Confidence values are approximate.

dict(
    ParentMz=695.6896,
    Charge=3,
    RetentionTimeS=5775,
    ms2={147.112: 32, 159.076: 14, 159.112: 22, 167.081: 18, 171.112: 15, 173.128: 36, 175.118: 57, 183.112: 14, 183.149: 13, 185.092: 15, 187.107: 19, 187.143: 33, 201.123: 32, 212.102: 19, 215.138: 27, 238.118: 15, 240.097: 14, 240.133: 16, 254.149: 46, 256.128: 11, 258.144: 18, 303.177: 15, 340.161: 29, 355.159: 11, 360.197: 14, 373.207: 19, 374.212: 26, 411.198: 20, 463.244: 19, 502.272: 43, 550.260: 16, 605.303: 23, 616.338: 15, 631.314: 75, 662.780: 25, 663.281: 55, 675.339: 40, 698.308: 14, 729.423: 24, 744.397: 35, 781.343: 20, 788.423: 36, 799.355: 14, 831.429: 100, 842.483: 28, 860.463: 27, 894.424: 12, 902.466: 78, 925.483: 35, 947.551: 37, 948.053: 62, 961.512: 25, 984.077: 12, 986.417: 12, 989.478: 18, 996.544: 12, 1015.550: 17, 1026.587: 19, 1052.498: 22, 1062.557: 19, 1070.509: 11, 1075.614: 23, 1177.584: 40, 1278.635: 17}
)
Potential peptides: {"GTIPNQASAETLASLEQAQR": "confident"}
Intensity explained: 37% | Protein: Tight junction protein 3 (tjp3, A0A671U5G7) | Protein positions: 847-866 | Organism: Sparus aurata | Measured neutral mass: 2084.047 Da | Stretches of unproven order: G1-T2, P4-T11
Peaks accounted for:
m/z 159.076: b2
m/z 175.118: y1
m/z 254.149: b3-H2O
m/z 303.177: y2
m/z 340.161: PNQ internal
m/z 373.207: TLAS internal
m/z 374.212: y3
m/z 411.198: PNQA internal
m/z 502.272: y4
m/z 605.303: y17^3
m/z 631.314: y5
m/z 744.397: y6
m/z 831.429: y7
m/z 902.466: y8
m/z 1015.550: y9
m/z 1052.498: b11-H2O
m/z 1070.509: b11

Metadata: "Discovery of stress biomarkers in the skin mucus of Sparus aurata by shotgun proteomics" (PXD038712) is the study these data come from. Organism(s): Sparus aurata. Conditions of this sample: material: skin mucus; treatment: hypoxia. The protein sample was treated with trypsin for digestion. The data come from Q Exactive.